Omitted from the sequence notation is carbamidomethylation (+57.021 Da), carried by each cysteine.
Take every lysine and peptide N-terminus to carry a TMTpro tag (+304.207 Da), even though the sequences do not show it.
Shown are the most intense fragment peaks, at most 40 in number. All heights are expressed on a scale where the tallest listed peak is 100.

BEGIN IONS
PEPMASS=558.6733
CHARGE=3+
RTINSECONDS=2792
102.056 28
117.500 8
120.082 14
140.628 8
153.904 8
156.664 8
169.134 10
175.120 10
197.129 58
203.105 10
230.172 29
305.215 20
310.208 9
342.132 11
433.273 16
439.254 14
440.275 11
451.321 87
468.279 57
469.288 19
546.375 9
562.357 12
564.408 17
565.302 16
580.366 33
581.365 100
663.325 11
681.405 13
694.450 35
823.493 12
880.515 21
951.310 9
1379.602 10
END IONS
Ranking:
- YIIEGLTEK [confident]
Elemental formula: C65[13C]14H130N12[15N]4O22 | Intensity explained: 55% | Bond coverage: 7 of 8 | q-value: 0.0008 | Protein's organism: Mus musculus | Precursor neutral mass: 1672.998 Da | Stretches of unproven order: L6-T7
Interpreted peaks:
  102.056 imm(E)
  305.215 tag ion
  451.321 y1
  468.279 b1
  562.357 y2-H2O
  580.366 y2
  581.365 b2
  694.450 b3
  823.493 b4
  880.515 b5

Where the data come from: Derived from Mus musculus. Sample details: material: medial prefrontal cortex. Digest: trypsin. Instrument: Orbitrap Fusion Lumos.